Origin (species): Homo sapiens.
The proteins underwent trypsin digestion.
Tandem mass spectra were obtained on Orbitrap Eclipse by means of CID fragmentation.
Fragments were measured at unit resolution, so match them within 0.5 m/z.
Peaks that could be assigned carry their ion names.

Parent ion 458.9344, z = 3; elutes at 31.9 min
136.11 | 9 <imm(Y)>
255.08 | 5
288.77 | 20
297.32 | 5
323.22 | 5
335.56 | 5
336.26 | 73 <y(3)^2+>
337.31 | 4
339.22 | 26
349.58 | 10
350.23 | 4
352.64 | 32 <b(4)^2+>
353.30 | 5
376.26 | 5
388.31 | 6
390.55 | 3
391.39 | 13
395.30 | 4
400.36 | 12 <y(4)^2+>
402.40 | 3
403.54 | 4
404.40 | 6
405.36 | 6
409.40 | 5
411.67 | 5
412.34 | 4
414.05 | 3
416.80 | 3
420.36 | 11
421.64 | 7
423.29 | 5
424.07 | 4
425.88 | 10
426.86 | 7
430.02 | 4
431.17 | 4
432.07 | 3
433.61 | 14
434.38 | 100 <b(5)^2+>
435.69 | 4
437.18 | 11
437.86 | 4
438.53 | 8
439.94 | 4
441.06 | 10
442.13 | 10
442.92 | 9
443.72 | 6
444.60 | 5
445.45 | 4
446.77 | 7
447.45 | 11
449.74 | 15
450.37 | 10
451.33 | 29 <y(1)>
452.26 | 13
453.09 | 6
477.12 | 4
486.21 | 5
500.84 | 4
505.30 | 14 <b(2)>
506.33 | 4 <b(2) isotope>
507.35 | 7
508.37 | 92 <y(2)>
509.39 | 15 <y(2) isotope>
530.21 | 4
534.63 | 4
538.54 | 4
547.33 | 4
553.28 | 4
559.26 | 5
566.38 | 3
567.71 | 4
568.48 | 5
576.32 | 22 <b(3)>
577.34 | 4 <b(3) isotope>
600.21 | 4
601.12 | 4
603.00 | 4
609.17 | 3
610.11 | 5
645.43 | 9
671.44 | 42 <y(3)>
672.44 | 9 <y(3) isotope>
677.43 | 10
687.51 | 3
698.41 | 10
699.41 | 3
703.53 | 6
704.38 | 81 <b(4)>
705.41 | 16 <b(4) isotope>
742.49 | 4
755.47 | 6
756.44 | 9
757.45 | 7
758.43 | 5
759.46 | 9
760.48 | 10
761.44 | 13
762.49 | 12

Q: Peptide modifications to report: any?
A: Yep: a TMTpro tag on the N-terminus and a TMTpro tag on K7.

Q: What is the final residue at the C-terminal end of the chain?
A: Lysine (K).

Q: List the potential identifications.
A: {"[TMTpro]-EAAQYGK[TMTpro]": "99%"}